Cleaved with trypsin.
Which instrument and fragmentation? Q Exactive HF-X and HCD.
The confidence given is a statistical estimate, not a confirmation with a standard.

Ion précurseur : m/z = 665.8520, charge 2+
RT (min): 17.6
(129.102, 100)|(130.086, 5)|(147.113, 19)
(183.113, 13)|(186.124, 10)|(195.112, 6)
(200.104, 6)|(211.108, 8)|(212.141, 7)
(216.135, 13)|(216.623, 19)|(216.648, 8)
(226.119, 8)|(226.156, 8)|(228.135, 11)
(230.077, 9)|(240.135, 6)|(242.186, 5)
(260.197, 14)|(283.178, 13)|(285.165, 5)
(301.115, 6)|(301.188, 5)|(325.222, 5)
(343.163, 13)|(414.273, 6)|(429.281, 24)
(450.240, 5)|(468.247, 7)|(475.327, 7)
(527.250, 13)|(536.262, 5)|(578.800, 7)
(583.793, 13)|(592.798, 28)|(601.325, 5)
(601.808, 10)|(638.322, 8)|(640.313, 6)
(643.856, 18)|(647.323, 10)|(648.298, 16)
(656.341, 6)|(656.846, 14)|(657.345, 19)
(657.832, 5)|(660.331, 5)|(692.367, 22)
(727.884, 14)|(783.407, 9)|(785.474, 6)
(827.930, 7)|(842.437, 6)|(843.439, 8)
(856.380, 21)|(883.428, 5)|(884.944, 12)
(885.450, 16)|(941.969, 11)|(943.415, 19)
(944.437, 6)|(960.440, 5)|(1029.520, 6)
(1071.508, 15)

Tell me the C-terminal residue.
Lysine, i.e. K.

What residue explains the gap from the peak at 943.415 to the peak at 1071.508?
Measured gap 128.093 versus residue mass 128.095: a match to lysine (K).

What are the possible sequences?
RQPEESESKLK (0.99)

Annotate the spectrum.
m/z 129.102: y1-H2O
m/z 592.798: b10++
m/z 856.380: b7
m/z 147.113: y1
m/z 943.415: b8
m/z 657.345: precursor-NH3++
m/z 1071.508: b9
m/z 656.846: precursor-H2O++
m/z 260.197: y2
m/z 527.250: b9-H2O++
m/z 583.793: b10-H2O++
m/z 475.327: y4
m/z 578.800: y10-H2O++
m/z 640.313: b5
m/z 1029.520: y9-NH3
m/z 130.086: y1-NH3
m/z 536.262: b9++
m/z 242.186: y2-H2O
m/z 285.165: b2